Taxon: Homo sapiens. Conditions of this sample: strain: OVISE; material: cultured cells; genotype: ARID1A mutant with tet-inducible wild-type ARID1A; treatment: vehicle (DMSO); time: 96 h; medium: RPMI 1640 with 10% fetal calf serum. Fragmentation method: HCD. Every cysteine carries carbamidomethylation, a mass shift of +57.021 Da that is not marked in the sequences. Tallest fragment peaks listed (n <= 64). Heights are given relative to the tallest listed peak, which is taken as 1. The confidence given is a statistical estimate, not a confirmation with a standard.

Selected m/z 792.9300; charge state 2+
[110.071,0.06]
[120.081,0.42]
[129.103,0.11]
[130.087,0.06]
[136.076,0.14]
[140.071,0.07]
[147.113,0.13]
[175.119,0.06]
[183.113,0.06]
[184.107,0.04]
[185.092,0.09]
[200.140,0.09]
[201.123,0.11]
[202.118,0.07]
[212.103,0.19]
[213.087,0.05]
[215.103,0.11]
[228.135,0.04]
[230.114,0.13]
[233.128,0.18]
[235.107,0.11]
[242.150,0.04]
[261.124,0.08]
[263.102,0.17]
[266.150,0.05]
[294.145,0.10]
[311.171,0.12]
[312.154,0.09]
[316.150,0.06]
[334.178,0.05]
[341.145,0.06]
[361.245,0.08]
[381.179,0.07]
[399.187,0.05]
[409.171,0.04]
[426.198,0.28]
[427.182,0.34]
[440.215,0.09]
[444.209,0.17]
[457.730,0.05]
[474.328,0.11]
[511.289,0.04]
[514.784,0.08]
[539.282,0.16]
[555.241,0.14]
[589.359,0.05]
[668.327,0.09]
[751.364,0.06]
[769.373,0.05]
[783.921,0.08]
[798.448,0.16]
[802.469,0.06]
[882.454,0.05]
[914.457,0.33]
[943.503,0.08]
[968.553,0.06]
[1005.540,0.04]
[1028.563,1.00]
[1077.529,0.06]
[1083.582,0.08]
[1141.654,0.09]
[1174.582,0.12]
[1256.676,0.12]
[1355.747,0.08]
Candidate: QTVDIPENVDITLK
Chance of being right: 99%
Chemical formula: C69H117N17O25
Calculated monoisotopic mass: 1583.8407 Da
Explained intensity: 58%
From protein: Large ribosomal subunit protein uL6 (RPL9, P32969)
Species: Homo sapiens
Neutral mass: 1583.845 Da
Residues the ladder does not order: Q1-T2, P6-E7, N8-V9, T12-L13
Ion assignments:
1028.563	y9
427.182	b4-NH3
426.198	b4-H2O
212.103	b2-H2O
444.209	b4
539.282	b5-H2O
555.241	int. PENVD
230.114	b2
147.113	y1
1256.676	y11
311.171	b3-H2O
201.123	int. TV
129.103	y1-H2O
474.328	y4
215.103	int. VD
1141.654	y10
440.215	int. PENV
312.154	b3-NH3
668.327	int. PENVDI
783.921	prec-H2O++
1355.747	y12
361.245	y3
514.784	y9++
202.118	a2
802.469	y7
183.113	int. TV-H2O
130.087	y1-NH3
316.150	int. TVD
341.145	int. PEN
589.359	y5
213.087	b2-NH3